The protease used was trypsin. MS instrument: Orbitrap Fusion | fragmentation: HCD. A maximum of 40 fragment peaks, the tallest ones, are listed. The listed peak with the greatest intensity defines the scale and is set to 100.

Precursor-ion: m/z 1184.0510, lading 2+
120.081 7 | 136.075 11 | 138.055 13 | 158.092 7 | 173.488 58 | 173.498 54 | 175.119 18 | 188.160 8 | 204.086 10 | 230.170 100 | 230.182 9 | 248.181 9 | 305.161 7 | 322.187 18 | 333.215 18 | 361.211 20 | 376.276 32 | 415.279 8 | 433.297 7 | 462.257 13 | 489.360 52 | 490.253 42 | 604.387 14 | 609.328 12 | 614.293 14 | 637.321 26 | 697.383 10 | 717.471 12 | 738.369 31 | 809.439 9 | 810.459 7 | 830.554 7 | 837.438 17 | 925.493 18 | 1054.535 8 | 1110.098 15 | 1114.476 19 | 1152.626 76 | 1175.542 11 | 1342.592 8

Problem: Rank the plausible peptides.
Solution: [+229.1629]-MEFTVTSLDENQEYEFR (prob. 0.99)

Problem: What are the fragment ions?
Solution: 230.170 [tag ion], 490.253 [b2], 738.369 [b4], 637.321 [b3], 361.211 [b1], 1114.476 [y8], 175.119 [y1], 322.187 [y2], 333.215 [a1], 837.438 [b5], 614.293 [y4], 462.257 [a2], 609.328 [a3], 1175.542 [parent-17^2], 136.075 [imm. Y], 809.439 [a5], 1342.592 [y10], 305.161 [y2-17], 120.081 [imm. F], 158.092 [y1-17]

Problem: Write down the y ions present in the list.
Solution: y1, y2, y4, y8 and y10.